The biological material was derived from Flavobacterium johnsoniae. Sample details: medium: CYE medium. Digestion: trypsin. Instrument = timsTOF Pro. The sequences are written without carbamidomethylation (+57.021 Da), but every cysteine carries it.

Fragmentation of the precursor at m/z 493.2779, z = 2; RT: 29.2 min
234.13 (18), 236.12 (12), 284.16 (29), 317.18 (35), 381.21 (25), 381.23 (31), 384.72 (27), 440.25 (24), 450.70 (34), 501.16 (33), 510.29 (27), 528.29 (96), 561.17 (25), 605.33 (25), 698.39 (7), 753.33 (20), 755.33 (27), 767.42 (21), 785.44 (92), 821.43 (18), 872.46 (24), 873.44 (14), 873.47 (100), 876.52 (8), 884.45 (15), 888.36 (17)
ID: ISSGIFPHK, probability 99%
Monoisotopic mass: 984.5393 Da | Precursor error: +2.0 ppm | Backbone bonds with an ion: 5 of 8 | Precursor neutral mass: 984.541 Da
Interpreted peaks: 528.29 = y4+ | 785.44 = y7+ | 381.23 = y3+ | 605.33 = b6+ | 440.25 = b5-H2O+ | 872.46 = y8+ | 767.42 = y7-H2O+ | 821.43 = b8-H2O+ | 698.39 = y6+